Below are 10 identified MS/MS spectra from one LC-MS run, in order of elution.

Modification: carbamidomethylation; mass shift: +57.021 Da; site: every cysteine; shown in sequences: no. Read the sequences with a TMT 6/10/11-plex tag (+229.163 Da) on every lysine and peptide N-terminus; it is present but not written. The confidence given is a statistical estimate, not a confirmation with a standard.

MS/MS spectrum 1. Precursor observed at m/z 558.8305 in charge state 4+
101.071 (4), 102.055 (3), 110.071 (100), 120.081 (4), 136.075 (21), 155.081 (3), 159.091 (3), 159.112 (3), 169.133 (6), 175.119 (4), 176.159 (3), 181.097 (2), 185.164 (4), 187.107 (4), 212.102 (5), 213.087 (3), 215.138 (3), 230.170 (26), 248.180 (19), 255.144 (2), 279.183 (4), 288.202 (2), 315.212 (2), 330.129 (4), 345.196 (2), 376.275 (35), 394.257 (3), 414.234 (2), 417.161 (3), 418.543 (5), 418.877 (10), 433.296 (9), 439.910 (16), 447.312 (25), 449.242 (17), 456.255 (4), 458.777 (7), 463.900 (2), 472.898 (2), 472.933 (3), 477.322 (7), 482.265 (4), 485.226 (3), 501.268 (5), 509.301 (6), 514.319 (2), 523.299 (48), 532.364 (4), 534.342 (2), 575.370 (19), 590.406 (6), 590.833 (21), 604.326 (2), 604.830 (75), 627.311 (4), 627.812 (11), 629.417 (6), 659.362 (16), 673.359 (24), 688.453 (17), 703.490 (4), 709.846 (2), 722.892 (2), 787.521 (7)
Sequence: EAKEEYHVVIQAK isolated at M+1 (near certain)
Assignments: 376.275 [y1], 447.312 [y2], 575.370 [y3], 688.453 [y4], 394.257 [b3++], 458.777 [b4++], 523.299 [b5++], 604.830 [b6++], 673.359 [b7++], 449.242 [b7+++], 722.892 [b8++], 482.265 [b8+++], 101.071 [Q immonium], 102.055 [E immonium], 110.071 [H immonium], 136.075 [Y immonium], 230.170 [intact tag]

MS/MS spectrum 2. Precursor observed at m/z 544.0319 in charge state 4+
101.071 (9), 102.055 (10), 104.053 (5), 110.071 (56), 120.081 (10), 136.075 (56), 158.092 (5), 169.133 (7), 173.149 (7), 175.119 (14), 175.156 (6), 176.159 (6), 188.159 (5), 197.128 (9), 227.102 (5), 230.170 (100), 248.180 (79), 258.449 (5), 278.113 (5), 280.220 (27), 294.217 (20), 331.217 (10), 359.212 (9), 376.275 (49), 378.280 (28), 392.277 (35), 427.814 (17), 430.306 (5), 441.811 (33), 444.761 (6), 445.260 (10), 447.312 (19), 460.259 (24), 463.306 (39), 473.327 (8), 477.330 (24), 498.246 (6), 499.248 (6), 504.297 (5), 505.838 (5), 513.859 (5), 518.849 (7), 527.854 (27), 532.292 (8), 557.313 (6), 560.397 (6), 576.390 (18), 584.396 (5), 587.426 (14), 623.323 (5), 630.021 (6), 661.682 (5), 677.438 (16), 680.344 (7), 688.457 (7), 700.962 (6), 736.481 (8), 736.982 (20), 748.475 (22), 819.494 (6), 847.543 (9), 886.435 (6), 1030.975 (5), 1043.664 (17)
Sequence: ETYGSGTQYHMQLAK isolated at M+1 (very likely); alternatively ETYGSGTQ(+0.98)YHMQLAK (long shot)
The 1 Da shift has two readings: isotope or deamidation.
Assignments (best match): 376.275 [y1], 447.312 [y2], 560.397 [y3], 688.457 [y4], 819.494 [y5], 359.212 [b1], 460.259 [b2], 623.323 [b3], 680.344 [b4], 331.217 [a1], 101.071 [Q immonium], 102.055 [E immonium], 104.053 [M immonium], 110.071 [H immonium], 136.075 [Y immonium], 230.170 [intact tag]

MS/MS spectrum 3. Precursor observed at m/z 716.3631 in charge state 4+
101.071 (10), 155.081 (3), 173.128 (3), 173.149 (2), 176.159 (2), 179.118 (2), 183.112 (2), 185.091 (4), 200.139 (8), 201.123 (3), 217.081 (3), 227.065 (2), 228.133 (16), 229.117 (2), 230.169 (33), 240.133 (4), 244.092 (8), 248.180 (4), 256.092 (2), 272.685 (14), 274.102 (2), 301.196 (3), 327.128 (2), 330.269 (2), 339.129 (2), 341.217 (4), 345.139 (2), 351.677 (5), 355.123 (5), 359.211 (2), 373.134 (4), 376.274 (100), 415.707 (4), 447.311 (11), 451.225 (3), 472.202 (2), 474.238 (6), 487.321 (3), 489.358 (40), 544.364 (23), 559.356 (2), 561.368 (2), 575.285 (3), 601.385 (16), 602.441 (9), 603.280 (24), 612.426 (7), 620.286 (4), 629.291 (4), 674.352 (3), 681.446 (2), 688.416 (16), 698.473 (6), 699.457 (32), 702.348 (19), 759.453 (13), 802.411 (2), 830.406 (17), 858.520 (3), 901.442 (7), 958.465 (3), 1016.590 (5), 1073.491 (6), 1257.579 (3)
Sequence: EDEVQAGDTTVEDQVGTVASGPAK isolated at M+1 (very likely)
Assignments: 376.274 [y1], 447.311 [y2], 544.364 [y3], 272.685 [y3++], 601.385 [y4], 301.196 [y4++], 688.416 [y5], 759.453 [y6], 858.520 [y7], 1016.590 [y9], 359.211 [b1], 474.238 [b2], 603.280 [b3], 702.348 [b4], 830.406 [b5], 901.442 [b6], 958.465 [b7], 1073.491 [b8], 1257.579 [b10-H2O], 575.285 [a3], 674.352 [a4], 802.411 [a5], 155.081 [internal GP], 173.128 [internal TV-CO], 183.112 [internal TV-H2O], 200.139 [internal VQ-CO], 201.123 [internal TV], 217.081 [internal DT], 228.133 [internal VQ], 229.117 [internal EV], 244.092 [internal DQ], 256.092 [internal GDT-H2O], 274.102 [internal GDT], 345.139 [internal AGDT], 355.123 [internal EDQ-H2O], 373.134 [internal EDQ], 472.202 [internal DEVQ], 101.071 [Q immonium], 230.169 [intact tag]

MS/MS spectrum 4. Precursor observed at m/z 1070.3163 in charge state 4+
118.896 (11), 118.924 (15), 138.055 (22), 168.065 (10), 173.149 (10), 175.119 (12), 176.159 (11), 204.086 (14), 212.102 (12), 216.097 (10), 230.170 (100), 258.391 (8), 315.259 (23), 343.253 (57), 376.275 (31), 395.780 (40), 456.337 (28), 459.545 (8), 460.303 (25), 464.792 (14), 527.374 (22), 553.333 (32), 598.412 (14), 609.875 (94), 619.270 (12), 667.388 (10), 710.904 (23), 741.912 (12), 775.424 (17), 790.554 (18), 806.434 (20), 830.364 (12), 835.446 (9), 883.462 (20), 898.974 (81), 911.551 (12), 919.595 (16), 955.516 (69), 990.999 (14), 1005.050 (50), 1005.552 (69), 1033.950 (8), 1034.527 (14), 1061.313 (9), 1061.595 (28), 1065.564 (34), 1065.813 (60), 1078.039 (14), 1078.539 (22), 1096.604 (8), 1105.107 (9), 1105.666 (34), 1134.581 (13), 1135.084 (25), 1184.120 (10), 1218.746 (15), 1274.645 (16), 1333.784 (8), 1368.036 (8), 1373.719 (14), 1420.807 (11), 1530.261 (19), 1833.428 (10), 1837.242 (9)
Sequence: LIAASSRPNQAGSEGQLVLSSSQSEESDLGEEGKK isolated at M+2 (near certain)
Assignments: 376.275 [y1], 790.554 [y3], 395.780 [y3++], 919.595 [y4], 460.303 [y4++], 1105.666 [y6], 553.333 [y6++], 1218.746 [y7], 609.875 [y7++], 667.388 [y8++], 1420.807 [y9], 710.904 [y9++], 775.424 [y10++], 883.462 [y12++], 990.999 [y14++], 1034.527 [y15++], 1078.039 [y16++], 1134.581 [y17++], 1184.120 [y18++], 343.253 [b1], 456.337 [b2], 527.374 [b3], 598.412 [b4], 464.792 [b7++], 741.912 [b13++], 806.434 [b14++], 898.974 [b16++], 955.516 [b17++], 1005.050 [b18++], 1061.595 [b19++], 1105.107 [b20++], 911.551 [b7-NH3], 1096.604 [b20-NH3++], 315.259 [a1], 1065.564 [precursor-NH3++++], 212.102 [internal PN], 216.097 [internal SQ], 230.170 [intact tag], 1005.552 [b18++ isotope], 1065.813 [precursor-NH3++++ isotope], 1078.539 [y16++ isotope], 1135.084 [y17++ isotope]

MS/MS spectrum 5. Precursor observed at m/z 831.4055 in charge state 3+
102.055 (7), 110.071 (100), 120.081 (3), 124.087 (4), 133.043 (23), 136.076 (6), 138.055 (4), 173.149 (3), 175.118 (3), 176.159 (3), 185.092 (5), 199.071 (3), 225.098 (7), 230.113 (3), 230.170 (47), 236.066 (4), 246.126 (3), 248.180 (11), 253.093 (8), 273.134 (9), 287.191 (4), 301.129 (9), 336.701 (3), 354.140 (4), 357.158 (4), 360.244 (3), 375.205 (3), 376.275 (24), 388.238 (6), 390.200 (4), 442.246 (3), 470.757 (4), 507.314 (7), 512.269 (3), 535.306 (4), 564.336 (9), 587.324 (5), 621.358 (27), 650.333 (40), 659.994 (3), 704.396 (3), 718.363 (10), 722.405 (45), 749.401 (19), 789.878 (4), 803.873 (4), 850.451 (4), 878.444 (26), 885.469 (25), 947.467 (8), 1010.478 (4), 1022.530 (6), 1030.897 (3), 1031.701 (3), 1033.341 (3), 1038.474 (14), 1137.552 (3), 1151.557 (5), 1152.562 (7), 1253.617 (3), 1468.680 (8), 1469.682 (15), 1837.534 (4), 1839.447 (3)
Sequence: GTFDVECLTTDHYTGGMK isolated at M+2 (near certain)
Assignments: 376.275 [y1], 507.314 [y2], 564.336 [y3], 621.358 [y4], 722.405 [y5], 885.469 [y6], 1022.530 [y7], 1137.552 [y8], 287.191 [b1], 388.238 [b2], 535.306 [b3], 650.333 [b4], 749.401 [b5], 878.444 [b6], 1038.474 [b7], 1151.557 [b8], 1468.680 [b11], 704.396 [y5-H2O], 718.363 [y11-NH3++], 360.244 [a2], 850.451 [a6], 1010.478 [a7], 225.098 [internal DH-CO], 253.093 [internal DH], 273.134 [internal HY-CO], 301.129 [internal HY], 354.140 [internal TDH], 102.055 [E immonium], 110.071 [H immonium], 120.081 [F immonium], 133.043 [C(cam) immonium], 136.076 [Y immonium], 230.170 [intact tag], 1152.562 [b8 isotope], 1469.682 [b11 isotope]

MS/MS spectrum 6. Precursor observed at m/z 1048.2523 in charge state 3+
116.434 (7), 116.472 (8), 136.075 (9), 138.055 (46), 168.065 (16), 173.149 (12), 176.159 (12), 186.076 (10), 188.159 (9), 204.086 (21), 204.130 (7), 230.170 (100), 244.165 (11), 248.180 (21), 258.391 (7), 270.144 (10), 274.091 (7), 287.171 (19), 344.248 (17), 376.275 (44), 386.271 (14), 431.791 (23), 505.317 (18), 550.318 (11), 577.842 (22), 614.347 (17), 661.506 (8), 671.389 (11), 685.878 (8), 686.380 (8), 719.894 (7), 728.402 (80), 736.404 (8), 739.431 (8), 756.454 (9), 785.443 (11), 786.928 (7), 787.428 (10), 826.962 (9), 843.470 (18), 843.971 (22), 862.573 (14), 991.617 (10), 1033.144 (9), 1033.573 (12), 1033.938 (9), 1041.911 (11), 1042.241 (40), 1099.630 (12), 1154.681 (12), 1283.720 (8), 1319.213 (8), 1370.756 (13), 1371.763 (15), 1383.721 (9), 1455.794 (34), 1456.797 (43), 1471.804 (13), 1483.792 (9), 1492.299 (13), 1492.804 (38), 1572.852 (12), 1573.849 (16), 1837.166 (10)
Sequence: RIQEITEQLDITTSEYEKEK isolated at M+2 (near certain)
Assignments: 376.275 [y1], 505.317 [y2], 862.573 [y3], 431.791 [y3++], 991.617 [y4], 1154.681 [y5], 577.842 [y5++], 1283.720 [y6], 1370.756 [y7], 685.878 [y7++], 1471.804 [y8], 736.404 [y8++], 1572.852 [y9], 786.928 [y9++], 843.470 [y10++], 386.271 [b1], 756.454 [b4], 1099.630 [b7], 550.318 [b7++], 614.347 [b8++], 1455.794 [b10], 728.402 [b10++], 739.431 [b4-NH3], 719.894 [b10-NH3++], 826.962 [b12-NH3++], 1041.911 [precursor-NH3+++], 136.075 [Y immonium], 230.170 [intact tag], 686.380 [y7++ isotope], 787.428 [y9++ isotope], 843.971 [y10++ isotope], 1042.241 [precursor-NH3+++ isotope], 1371.763 [y7 isotope], 1456.797 [b10 isotope], 1573.849 [y9 isotope]

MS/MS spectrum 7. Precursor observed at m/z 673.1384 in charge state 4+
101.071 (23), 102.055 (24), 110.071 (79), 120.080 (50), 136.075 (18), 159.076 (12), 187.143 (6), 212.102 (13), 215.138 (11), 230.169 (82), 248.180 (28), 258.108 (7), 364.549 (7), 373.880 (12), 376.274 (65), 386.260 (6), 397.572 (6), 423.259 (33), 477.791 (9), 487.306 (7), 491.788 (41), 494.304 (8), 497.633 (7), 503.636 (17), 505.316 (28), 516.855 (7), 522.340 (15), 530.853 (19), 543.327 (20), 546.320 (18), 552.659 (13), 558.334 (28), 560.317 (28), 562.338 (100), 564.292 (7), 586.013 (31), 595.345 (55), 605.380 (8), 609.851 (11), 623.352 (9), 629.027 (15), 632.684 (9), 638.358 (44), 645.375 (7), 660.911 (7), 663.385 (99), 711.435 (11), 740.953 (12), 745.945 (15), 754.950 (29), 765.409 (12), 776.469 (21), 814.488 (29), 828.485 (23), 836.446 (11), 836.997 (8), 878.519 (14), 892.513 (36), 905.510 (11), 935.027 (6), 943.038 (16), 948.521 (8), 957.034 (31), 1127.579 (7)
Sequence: RFGLKPYTSFQELTGEK isolated at M+1 (near certain)
Assignments: 376.274 [y1], 505.316 [y2], 562.338 [y3], 663.385 [y4], 776.469 [y5], 905.510 [y6], 530.853 [b5++], 660.911 [b7++], 711.435 [b8++], 754.950 [b9++], 503.636 [b9+++], 828.485 [b10++], 552.659 [b10+++], 892.513 [b11++], 595.345 [b11+++], 957.034 [b12++], 638.358 [b12+++], 487.306 [y2-H2O], 645.375 [y4-H2O], 522.340 [b5-NH3++], 745.945 [b9-H2O++], 948.521 [b12-NH3++], 159.076 [internal TG], 187.143 [internal LT-CO], 215.138 [internal LT], 258.108 [internal QE], 101.071 [Q immonium], 102.055 [E immonium], 120.080 [F immonium], 136.075 [Y immonium], 230.169 [intact tag]

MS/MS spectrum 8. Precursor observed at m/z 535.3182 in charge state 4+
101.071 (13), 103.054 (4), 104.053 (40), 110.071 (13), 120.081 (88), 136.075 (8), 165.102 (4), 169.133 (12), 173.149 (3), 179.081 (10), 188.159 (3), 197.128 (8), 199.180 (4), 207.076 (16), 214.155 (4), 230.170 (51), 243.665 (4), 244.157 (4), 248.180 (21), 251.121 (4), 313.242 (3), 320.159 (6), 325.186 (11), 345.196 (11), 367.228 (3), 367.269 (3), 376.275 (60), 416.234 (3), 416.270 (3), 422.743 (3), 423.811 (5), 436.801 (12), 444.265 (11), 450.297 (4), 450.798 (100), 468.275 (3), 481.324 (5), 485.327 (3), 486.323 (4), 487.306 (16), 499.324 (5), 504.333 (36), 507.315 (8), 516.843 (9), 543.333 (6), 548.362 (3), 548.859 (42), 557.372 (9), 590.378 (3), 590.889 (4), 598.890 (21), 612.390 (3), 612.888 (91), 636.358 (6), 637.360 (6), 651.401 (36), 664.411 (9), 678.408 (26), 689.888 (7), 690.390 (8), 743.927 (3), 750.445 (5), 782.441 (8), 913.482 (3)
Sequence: DVVKPVQMMFQK isolated at M+1 (near certain)
Assignments: 376.275 [y1], 504.333 [y2], 651.401 [y3], 782.441 [y4], 913.482 [y5], 345.196 [b1], 444.265 [b2], 543.333 [b3], 450.798 [b4++], 499.324 [b5++], 548.859 [b6++], 612.888 [b7++], 678.408 [b8++], 743.927 [b9++], 486.323 [y2-H2O], 487.306 [y2-NH3], 244.157 [y2-NH3++], 416.270 [a2], 169.133 [internal PV-CO], 197.128 [internal PV], 325.186 [internal PVQ], 101.071 [Q immonium], 104.053 [M immonium], 120.081 [F immonium], 230.170 [intact tag]

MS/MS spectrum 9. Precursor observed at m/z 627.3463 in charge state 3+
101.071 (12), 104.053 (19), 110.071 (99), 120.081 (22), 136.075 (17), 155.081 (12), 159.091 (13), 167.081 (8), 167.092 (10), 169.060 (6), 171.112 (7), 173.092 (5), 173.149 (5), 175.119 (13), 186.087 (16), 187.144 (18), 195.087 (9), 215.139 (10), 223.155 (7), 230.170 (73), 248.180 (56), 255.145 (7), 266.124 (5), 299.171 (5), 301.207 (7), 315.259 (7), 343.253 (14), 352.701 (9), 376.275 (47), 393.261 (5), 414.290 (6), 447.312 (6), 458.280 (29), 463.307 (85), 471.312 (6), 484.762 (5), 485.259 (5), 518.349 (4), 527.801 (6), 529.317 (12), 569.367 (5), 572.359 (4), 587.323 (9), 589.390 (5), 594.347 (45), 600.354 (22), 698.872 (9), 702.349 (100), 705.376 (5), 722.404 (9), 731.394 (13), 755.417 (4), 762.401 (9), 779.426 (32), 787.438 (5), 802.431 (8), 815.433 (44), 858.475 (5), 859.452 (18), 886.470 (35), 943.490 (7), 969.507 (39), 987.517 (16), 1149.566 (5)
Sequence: LDEDLATLGQMSK isolated at M+1 (near certain)
Assignments: 376.275 [y1], 463.307 [y2], 594.347 [y3], 722.404 [y4], 779.426 [y5], 343.253 [b1], 458.280 [b2], 587.323 [b3], 702.349 [b4], 815.433 [b5], 886.470 [b6], 987.517 [b7], 223.155 [y2-H2O++], 705.376 [y4-NH3], 352.701 [y4-H2O++], 762.401 [y5-NH3], 969.507 [b7-H2O], 315.259 [a1], 787.438 [a5], 858.475 [a6], 155.081 [internal AT-H2O], 171.112 [internal LG], 173.092 [internal AT], 186.087 [internal GQ], 187.144 [internal TL-CO], 215.139 [internal TL], 299.171 [internal LGQ], 101.071 [Q immonium], 104.053 [M immonium], 230.170 [intact tag]

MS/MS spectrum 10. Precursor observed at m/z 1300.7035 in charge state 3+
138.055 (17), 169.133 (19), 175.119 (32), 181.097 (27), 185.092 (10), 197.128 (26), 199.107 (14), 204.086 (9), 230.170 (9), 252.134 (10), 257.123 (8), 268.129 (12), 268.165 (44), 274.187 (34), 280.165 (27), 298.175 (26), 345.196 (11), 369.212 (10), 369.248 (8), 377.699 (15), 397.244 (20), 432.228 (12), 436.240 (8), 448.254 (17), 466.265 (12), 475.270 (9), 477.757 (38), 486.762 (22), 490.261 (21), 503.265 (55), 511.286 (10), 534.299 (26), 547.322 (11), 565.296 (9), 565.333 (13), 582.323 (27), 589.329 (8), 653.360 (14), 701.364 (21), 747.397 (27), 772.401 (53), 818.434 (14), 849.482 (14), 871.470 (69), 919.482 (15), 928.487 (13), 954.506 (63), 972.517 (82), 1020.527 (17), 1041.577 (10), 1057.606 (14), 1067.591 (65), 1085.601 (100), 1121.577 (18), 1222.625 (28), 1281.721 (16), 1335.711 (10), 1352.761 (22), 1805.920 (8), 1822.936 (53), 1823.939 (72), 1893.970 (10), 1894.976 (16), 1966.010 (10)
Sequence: DSAPTAVTIPVAPTVVNAAAPSTTTLTTTTAGTVSEVR isolated at M+2 (very likely)
Assignments: 175.119 [y1], 274.187 [y2], 490.261 [y4], 589.329 [y5], 747.397 [y7], 818.434 [y8], 919.482 [y9], 1020.527 [y10], 1121.577 [y11], 1222.625 [y12], 1335.711 [y13], 1822.936 [y18], 1893.970 [y19], 345.196 [b1], 432.228 [b2], 503.265 [b3], 701.364 [b5], 772.401 [b6], 871.470 [b7], 972.517 [b8], 1085.601 [b9], 1281.721 [b11], 1352.761 [b12], 1805.920 [y18-NH3], 954.506 [b8-H2O], 1067.591 [b9-H2O], 475.270 [a3], 1057.606 [a9], 169.133 [internal PV-CO], 181.097 [internal PT-H2O], 185.092 [internal PS], 197.128 [internal PV], 199.107 [internal PT], 257.123 [internal NAA], 268.165 [internal PVA], 280.165 [internal PTV-H2O], 298.175 [internal PTV], 369.212 [internal PTAV], 397.244 [internal PTVV], 466.265 [internal PVAPT], 511.286 [internal PTVVN], 565.333 [internal PVAPTV], 582.323 [internal PTVVNA], 230.170 [intact tag], 1823.939 [y18 isotope], 1894.976 [y19 isotope]

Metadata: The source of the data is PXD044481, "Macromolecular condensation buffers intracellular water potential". The sample was sourced from Mus musculus. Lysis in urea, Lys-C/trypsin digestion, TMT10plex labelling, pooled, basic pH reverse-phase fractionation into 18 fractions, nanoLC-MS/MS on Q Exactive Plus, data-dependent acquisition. Digestion: trypsin. Fragmentation used: HCD.